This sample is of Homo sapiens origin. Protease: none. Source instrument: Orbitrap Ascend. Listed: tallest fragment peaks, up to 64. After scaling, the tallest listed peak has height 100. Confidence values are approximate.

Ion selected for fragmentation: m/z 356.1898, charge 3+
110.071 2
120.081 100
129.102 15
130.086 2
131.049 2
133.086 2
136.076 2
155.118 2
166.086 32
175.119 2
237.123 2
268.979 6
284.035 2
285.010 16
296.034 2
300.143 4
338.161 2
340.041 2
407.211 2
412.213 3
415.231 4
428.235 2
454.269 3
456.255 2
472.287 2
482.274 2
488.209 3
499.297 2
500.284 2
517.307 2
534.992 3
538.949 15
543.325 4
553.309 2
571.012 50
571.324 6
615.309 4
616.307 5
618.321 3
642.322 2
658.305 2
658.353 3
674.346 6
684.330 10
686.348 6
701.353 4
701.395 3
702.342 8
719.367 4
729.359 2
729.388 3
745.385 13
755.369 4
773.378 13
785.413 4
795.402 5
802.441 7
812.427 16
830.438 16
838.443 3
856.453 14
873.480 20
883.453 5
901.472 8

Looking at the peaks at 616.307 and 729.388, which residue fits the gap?
The residue mass of leucine or isoleucine (L/I) is 113.084, which matches the gap of 113.081.

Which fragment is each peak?
y1 +F (166.086), y2 +A (237.123), b5 (616.307), b6 +L (729.388), b7 +T (830.438), b8 +A (901.472), y6-NH3 (719.367), b5-NH3++ (300.143), b7-H2O (812.427), b7-NH3++ (407.211), a6 (701.395), a7 (802.441), a8 (873.480), internal-SDER (488.209), internal-ERLT (500.284), immonium F (120.081)

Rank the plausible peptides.
KSDERLTAF 0.99

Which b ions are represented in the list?
b5, b6, b7 and b8.

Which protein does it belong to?
NADH dehydrogenase [ubiquinone] 1 beta subcomplex subunit 1 (NDUFB1, O75438), residues 30 to 38.